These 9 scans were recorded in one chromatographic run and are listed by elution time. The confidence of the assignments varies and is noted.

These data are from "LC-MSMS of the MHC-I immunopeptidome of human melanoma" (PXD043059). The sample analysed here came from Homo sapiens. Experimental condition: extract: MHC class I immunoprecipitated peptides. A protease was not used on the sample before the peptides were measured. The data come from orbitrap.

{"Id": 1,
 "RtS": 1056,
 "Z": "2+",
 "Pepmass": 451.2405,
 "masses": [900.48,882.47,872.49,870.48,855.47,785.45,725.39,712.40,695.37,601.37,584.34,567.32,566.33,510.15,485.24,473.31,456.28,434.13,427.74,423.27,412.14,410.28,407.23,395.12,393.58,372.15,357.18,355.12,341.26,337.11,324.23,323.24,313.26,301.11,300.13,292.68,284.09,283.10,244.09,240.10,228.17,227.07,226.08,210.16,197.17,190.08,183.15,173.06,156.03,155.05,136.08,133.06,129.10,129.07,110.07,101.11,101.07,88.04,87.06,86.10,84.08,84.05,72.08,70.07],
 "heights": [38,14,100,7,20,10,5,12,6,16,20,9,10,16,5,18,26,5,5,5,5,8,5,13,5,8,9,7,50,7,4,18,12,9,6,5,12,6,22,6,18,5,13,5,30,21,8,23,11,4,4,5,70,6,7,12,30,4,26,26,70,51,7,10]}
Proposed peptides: {"KVIDQQNG": "probable, 95%"}
Precursor mass error: -0.1 ppm; Share of listed intensity explained: 49%; Precursor neutral mass: 900.466 Da
Fragment assignments: 72.08 imm V, 84.05 imm Q-NH3, 84.08 imm K-NH3, 86.10 imm L/I, 87.06 imm N, 88.04 imm D, 101.07 imm Q, 101.11 a1, 173.06 y2-NH3, 190.08 y2, 210.16 b2-H2O, 228.17 b2, 292.68 b5²⁺, 300.13 y3-H2O, 301.11 y3-NH3, 313.26 a3, 323.24 b3-H2O, 324.23 b3-NH3, 341.26 b3, 357.18 internal IDQ, 372.15 internal DQQ, 456.28 b4, 485.24 internal IDQQ, 566.33 b5-H2O, 567.32 b5-NH3, 584.34 b5, 695.37 b6-NH3, 712.40 b6

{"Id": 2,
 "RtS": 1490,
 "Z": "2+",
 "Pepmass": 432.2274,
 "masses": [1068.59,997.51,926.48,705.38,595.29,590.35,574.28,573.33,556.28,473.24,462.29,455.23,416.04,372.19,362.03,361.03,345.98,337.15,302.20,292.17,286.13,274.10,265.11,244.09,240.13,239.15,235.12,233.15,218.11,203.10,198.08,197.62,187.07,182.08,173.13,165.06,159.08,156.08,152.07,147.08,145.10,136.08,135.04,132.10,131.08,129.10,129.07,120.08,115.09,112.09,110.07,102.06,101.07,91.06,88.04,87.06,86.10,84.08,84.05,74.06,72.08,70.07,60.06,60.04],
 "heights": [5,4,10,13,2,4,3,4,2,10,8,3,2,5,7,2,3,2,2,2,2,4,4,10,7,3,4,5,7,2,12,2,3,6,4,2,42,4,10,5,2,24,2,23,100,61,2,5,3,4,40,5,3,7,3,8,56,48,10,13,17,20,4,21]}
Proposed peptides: {"SADQKTTL": "probable, 85%", "other": "outside chance, 15%"}
Precursor mass error: +0.7 ppm; Share of listed intensity explained: 52%; Precursor neutral mass: 862.440 Da
Fragment assignments: 60.04 a1, 74.06 imm T, 84.05 imm Q-NH3, 84.08 imm K-NH3, 86.10 imm L/I, 88.04 imm D, 101.07 imm Q, 131.08 a2, 132.10 y1, 159.08 b2, 233.15 y2, 274.10 b3, 372.19 internal DQK, 462.29 y4, 473.24 internal DQKT, 573.33 y5-NH3, 590.35 y5, 705.38 y6

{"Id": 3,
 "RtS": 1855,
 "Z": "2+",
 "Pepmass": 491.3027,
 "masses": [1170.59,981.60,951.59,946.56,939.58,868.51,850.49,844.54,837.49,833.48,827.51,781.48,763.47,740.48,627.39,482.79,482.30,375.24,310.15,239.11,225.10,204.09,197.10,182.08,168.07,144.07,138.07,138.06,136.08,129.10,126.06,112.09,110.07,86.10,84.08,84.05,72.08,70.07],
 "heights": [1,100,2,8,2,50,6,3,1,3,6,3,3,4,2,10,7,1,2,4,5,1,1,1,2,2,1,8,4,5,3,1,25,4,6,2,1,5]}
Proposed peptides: {"HSIIRRSL": "probable, 95%"}
Precursor mass error: +3.0 ppm; Share of listed intensity explained: 62%; Precursor neutral mass: 980.591 Da
Fragment assignments: 86.10 imm L/I, 110.07 imm H, 112.09 imm R-NH3, 197.10 a2, 225.10 b2, 375.24 y3, 482.30 prec-H2O²⁺, 482.79 prec-NH3²⁺, 627.39 y5-NH3, 740.48 y6-NH3, 763.47 b6, 827.51 y7-NH3, 833.48 b7-NH3, 844.54 y7, 850.49 b7, 981.60 prec

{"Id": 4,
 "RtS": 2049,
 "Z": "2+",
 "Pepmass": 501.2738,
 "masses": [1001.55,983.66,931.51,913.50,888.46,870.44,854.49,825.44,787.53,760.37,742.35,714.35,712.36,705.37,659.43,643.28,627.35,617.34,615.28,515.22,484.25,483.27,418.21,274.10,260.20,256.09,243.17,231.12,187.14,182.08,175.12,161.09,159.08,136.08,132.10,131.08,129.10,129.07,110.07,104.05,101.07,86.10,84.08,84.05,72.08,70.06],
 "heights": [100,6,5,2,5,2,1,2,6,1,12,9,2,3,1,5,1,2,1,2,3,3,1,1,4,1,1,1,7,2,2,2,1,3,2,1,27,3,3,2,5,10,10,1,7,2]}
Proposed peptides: {"GADDRQVKI": "favoured, 80%", "other": "outside chance, 20%"}
Precursor neutral mass: 1000.533 Da
Fragment assignments: 72.08 imm V, 84.05 imm Q-NH3, 84.08 imm K-NH3, 86.10 imm L/I, 101.07 a2, 129.07 b2, 132.10 y1, 243.17 y2-NH3, 260.20 y2, 515.22 b5, 643.28 b6, 714.35 a7, 742.35 b7, 870.44 b8

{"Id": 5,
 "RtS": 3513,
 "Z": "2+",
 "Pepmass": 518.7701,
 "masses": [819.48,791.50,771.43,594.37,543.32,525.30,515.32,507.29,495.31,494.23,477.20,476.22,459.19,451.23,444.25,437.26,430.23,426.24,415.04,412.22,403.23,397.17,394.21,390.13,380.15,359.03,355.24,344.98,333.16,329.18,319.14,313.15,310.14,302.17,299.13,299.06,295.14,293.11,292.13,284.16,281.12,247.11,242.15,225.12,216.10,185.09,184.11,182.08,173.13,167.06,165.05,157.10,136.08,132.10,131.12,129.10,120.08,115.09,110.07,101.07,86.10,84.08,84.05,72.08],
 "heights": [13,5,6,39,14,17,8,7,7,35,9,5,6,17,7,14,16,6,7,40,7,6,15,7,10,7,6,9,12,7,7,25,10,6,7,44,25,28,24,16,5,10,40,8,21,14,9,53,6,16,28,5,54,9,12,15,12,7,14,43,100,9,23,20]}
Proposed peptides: {"IQSTIPSQY": "secure, 99%"}
Precursor mass error: +1.9 ppm; Share of listed intensity explained: 61%; Precursor neutral mass: 1035.526 Da
Fragment assignments: 84.05 imm Q-NH3, 86.10 imm L/I, 101.07 imm Q, 136.08 imm Y, 157.10 internal PS-CO, 182.08 y1, 185.09 internal PS, 216.10 internal QS, 225.12 b2-NH3, 242.15 b2, 284.16 internal STI-H2O, 292.13 y2-H2O, 293.11 y2-NH3, 295.14 internal PSQ-H2O, 302.17 internal STI, 310.14 y2, 313.15 internal PSQ, 329.18 b3, 380.15 y3-NH3, 397.17 y3, 412.22 b4-H2O, 426.24 internal IPSQ, 430.23 b4, 476.22 y4-H2O, 477.20 y4-NH3, 494.23 y4, 515.32 a5, 525.30 b5-H2O, 543.32 b5

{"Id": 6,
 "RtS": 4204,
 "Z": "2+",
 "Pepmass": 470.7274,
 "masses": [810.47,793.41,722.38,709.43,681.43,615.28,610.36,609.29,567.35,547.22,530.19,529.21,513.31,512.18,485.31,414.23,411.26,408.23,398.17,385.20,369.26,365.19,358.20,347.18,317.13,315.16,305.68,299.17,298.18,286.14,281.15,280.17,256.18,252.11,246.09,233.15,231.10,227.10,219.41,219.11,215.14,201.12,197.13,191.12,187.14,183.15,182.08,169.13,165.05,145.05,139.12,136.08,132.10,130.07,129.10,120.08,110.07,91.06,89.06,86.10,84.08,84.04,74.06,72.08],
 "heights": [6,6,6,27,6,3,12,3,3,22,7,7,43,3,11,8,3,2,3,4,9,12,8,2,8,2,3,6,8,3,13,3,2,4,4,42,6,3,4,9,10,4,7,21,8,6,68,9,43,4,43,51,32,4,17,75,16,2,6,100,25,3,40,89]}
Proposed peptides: {"TEMNAIVY": "favoured, 65%", "other": "outside chance, 35%"}
Precursor neutral mass: 939.440 Da
Fragment assignments: 72.08 imm V, 74.06 a1, 84.04 imm E-H2O, 86.10 imm L/I, 136.08 imm Y, 182.08 y1, 231.10 b2, 281.15 y2, 317.13 internal MNA, 529.21 b5-H2O, 530.19 b5-NH3, 547.22 b5

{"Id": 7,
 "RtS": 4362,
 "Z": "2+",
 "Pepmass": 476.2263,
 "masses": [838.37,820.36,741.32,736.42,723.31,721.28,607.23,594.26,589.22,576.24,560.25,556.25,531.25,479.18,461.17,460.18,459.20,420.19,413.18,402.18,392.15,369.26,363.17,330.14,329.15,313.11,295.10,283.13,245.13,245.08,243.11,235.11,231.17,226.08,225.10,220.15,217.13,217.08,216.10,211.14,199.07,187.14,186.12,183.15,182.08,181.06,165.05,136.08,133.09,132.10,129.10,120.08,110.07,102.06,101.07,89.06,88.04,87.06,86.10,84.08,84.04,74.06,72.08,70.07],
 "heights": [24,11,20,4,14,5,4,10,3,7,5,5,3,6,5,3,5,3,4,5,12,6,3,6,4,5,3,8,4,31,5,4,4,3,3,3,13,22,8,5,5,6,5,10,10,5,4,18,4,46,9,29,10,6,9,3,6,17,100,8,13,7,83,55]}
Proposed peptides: {"DEFSQNVL": "probable, 90%"}
Precursor mass error: +3.7 ppm; Share of listed intensity explained: 57%; Precursor neutral mass: 950.438 Da
Fragment assignments: 72.08 imm V, 84.04 imm E-H2O, 86.10 imm L/I, 87.06 imm N, 88.04 a1, 101.07 imm Q, 102.06 imm E, 120.08 imm F, 132.10 y1, 216.10 internal SQ, 217.08 a2, 231.17 y2, 235.11 internal FS, 243.11 internal QN, 245.08 b2, 330.14 internal SQN, 363.17 internal FSQ, 392.15 b3, 461.17 b4-H2O, 479.18 b4, 589.22 b5-H2O, 607.23 b5, 721.28 b6, 820.36 b7

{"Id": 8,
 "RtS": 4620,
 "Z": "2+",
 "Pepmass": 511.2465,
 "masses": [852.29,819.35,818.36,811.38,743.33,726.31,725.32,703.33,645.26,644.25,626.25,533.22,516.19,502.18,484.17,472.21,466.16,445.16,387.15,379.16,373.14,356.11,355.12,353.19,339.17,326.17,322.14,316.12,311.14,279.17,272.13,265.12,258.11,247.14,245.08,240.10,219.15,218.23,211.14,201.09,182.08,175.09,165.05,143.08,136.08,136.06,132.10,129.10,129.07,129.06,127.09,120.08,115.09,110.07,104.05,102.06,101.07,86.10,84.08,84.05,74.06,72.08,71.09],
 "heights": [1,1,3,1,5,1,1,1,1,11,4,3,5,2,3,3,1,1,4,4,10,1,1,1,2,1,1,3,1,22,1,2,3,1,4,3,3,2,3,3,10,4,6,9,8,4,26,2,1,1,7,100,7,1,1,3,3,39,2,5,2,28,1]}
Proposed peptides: {"AAEDEQVFL": "probable, 90%", "EAGEENLFI": "outside chance, 5%"}
The evidence is split between these peptides.
Precursor mass error: +2.0 ppm; Share of listed intensity explained: 78%; Precursor neutral mass: 1020.478 Da
Fragment assignments for the leading candidate: 72.08 imm V, 84.05 imm E-H2O, 86.10 imm L/I, 101.07 imm Q, 102.06 imm E, 115.09 a2, 120.08 imm F, 132.10 y1, 143.08 b2, 201.09 internal AE, 219.15 internal VF-CO, 240.10 internal EQ-H2O, 245.08 internal ED, 247.14 internal VF, 258.11 internal EQ, 272.13 b3, 279.17 y2, 316.12 internal AED, 355.12 internal DEQ-H2O, 373.14 internal DEQ, 387.15 b4, 445.16 internal AEDE, 472.21 internal DEQV, 502.18 internal EDEQ, 516.19 b5, 626.25 b6-H2O, 644.25 b6, 725.32 b7-H2O, 743.33 b7

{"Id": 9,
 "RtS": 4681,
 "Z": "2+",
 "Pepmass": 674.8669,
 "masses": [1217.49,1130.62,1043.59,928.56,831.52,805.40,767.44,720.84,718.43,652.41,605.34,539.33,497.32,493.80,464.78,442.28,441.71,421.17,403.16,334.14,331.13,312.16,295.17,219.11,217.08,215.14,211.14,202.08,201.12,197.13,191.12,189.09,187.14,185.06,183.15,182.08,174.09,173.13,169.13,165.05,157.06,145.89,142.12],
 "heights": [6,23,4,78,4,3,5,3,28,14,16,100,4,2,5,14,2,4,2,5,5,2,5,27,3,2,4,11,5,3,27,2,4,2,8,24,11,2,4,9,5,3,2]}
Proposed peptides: {"FASDPILYRPVA": "secure, 99%"}
Precursor mass error: +0.4 ppm; Share of listed intensity explained: 51%; Precursor neutral mass: 1347.719 Da
Fragment assignments: 169.13 internal PV-CO, 183.15 internal PI-CO, 191.12 a2, 197.13 internal PV, 211.14 internal PI, 219.11 b2, 403.16 b4-H2O, 421.17 b4, 442.28 y4, 464.78 y8²⁺, 605.34 y5, 718.43 y6, 831.52 y7, 928.56 y8, 1043.59 y9, 1130.62 y10